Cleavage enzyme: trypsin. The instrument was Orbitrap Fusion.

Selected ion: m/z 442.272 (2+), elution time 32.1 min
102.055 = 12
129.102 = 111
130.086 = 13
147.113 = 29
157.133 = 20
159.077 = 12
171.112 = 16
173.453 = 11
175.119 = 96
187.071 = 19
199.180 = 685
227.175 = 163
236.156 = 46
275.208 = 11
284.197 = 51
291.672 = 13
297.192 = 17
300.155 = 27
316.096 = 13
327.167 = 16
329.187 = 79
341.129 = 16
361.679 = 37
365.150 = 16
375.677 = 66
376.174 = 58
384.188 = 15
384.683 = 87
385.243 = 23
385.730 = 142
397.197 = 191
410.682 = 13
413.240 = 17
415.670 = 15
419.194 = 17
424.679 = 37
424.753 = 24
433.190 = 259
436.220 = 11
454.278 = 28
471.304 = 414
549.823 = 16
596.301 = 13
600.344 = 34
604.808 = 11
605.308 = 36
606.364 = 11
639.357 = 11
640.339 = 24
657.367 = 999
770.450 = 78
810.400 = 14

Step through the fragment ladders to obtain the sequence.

At charge 2+, a precursor m/z of 442.272 gives a neutral mass of 882.529 Da.

Reading the y ions from the C-terminus, with water plus a proton (19.018) as the start:
y1 175.119: +156.101 = R
y ion 471.304: +296.185 = a gap, not read here
y ion 600.344: +129.040 = E
y ion 657.367: +57.023 = G
y ion 770.450: +113.083 = L/I
Delta (MH+ - last y): 113.09 = L/I

The b series is read from the N-terminus and starts from a proton (1.007):
b2 227.175: +226.168 = perhaps L/I + L/I
b3 284.197: +57.022 = G
b4 413.240: +129.043 = E

That gives LLGE[296.185 Da]R; these steps do not settle the rest. Leu and Ile weigh the same, so both are written L.

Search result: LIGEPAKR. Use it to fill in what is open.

Gap 296.185 -> PAK (296.185)
Its calculated mass is 882.529 Da, and the precursor gives 882.529.

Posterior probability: 99%
Ions assigned:
- 657.367: y_6
- 199.180: a_2
- 471.304: y_4
- 227.175: b_2
- 385.730: y_7^2
- 175.119: y_1
- 329.187: y_6^2
- 770.450: y_7
- 284.197: b_3
- 236.156: y_4^2
- 600.344: y_5
- 454.278: y_4-17
- 300.155: int IGE
- 640.339: y_6-17
- 385.243: a_4
- 187.071: int GE
- 297.192: int PAK
- 413.240: b_4
- 171.112: int IG
- 291.672: y_5-18^2
- 102.055: imm. E
- 159.077: int GE-28
- 639.357: y_6-18